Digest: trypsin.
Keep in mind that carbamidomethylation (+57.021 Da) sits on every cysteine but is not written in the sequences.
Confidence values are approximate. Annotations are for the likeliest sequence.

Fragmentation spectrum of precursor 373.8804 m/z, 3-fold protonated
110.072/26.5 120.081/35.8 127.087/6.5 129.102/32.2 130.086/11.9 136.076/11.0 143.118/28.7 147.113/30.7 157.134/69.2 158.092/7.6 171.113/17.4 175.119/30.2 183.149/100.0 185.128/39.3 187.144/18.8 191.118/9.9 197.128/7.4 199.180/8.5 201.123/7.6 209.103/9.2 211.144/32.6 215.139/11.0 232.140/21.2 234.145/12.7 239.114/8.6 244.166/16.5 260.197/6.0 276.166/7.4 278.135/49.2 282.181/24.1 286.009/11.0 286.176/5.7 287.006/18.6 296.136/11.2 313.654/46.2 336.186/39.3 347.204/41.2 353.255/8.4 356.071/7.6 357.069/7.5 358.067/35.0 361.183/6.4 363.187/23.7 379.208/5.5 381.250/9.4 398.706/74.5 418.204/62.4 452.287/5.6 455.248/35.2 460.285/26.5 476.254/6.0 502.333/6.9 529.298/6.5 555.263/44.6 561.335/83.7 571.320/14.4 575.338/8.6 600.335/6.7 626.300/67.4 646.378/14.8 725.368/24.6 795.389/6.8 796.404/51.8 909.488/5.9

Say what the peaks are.
175.119 = y1 +R; 232.140 = y2 +G; 361.183 = y3 +E; 418.204 = y4 +G; 555.263 = y5 +H; 278.135 = y5++; 626.300 = y6 +A; 313.654 = y6++; 725.368 = y7 +V; 363.187 = y7++; 796.404 = y8 +A; 398.706 = y8++; 909.488 = y9 +I; 455.248 = y9++; 336.186 = y10+++ +P; 211.144 = b2 +LP; 158.092 = y1-NH3; 183.149 = a2; 143.118 = internal AV-CO; 157.134 = internal IA-CO; 171.113 = internal AV; 185.128 = internal IA; 209.103 = internal AH; 282.181 = internal PIA; 379.208 = internal AVAH; 381.250 = internal PIAV; 452.287 = internal PIAVA; 110.072 = immonium H

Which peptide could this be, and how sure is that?
LPIAVAHGEGR
How sure: 99%